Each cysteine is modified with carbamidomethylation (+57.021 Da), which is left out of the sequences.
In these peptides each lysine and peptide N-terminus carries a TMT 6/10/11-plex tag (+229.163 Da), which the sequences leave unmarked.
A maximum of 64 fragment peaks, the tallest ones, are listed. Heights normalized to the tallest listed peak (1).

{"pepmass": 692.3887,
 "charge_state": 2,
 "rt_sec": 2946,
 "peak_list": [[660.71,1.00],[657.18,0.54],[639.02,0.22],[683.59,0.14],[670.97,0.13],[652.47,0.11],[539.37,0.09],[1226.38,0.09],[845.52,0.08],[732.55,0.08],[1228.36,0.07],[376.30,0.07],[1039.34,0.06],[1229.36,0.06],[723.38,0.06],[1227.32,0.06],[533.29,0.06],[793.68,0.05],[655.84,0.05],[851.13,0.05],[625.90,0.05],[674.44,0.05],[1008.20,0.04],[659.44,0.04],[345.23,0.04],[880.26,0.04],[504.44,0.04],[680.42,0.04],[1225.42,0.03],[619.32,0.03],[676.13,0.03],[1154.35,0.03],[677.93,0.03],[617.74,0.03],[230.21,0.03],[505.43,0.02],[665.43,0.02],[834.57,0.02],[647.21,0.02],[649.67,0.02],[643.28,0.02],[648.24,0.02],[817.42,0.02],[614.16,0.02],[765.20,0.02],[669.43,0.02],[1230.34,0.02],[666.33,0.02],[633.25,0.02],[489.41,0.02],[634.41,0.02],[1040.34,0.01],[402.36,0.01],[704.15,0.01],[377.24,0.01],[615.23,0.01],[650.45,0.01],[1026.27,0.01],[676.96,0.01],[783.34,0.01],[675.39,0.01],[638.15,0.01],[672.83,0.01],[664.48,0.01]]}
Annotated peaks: [(345.23, "b1"), (376.30, "y1"), (377.24, "y1 13C"), (533.29, "b3"), (539.37, "y2"), (652.47, "y3"), (683.59, "p-H2O++"), (723.38, "y4"), (732.55, "b5"), (834.57, "y5-NH3"), (845.52, "b6")]
Putative peptide: DGMQALYK
Certainty: very high
Also possible: -
Mass error: -0.4 ppm | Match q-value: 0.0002 | Protein: Hephaestin (HEPH, Q9BQS7) | Protein positions: 355-362 | Protein's organism: Homo sapiens

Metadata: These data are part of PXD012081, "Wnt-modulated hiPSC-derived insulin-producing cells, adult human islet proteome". Material from Homo sapiens was analysed. Conditions of this sample: run type: fraction series; material: hiPSC-derived pancreatic endocrine cells and adult pancreatic islets (mixed in TMT pool); extract: basic pH reversed-phase peptide fraction. The sample was digested using trypsin. The measurements used Orbitrap Fusion as the mass spectrometer and CID for fragmentation. Fragment m/z values are accurate only to about 0.5.